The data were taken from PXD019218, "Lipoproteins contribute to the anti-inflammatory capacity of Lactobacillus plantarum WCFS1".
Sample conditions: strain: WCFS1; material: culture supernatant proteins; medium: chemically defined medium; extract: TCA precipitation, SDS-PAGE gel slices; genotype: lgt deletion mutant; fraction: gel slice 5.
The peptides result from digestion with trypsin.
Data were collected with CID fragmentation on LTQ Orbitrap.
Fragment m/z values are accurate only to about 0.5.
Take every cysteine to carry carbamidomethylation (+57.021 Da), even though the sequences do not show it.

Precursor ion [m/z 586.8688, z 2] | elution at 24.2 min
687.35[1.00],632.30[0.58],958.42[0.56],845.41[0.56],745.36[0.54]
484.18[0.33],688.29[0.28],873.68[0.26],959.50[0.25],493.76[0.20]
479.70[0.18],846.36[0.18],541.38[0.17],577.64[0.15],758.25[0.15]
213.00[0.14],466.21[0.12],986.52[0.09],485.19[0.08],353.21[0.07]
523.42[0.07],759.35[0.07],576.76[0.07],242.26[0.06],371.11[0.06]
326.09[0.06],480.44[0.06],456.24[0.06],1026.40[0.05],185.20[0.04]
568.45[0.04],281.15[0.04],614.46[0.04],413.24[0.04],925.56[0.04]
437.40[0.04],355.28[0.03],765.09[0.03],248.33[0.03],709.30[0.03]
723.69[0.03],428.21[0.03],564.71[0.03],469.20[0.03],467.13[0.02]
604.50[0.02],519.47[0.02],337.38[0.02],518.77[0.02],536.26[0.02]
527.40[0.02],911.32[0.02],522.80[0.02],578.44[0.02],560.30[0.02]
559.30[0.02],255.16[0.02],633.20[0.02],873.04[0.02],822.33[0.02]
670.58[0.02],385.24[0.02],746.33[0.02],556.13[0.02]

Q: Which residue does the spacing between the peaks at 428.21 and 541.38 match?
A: The gap comes to 113.17. The residue that fits is leucine or isoleucine (L/I), residue mass 113.08.

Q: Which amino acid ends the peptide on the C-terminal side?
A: K, lysine.

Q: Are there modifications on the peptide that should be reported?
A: No modifications to list.

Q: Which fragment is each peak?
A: 632.30 is y6+, 745.36 is y7+ +L, 873.68 is y8+ +K, 437.40 is y8++, 986.52 is y9+ +L, 493.76 is y9++, 428.21 is b4+, 541.38 is b5+ +L, 925.56 is b9+, 523.42 is b5-H2O+, 577.64 is parent-H2O++, 633.20 is y6+ iso1, 746.33 is y7+ iso1

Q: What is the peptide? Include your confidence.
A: SVLKLPTSVTK - confident

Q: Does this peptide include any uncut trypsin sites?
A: 1 (after K4).

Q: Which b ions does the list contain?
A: b4, b5 and b9.

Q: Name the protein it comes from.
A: Serine protease HtrA (htrA, F9US66), residues 330 to 340.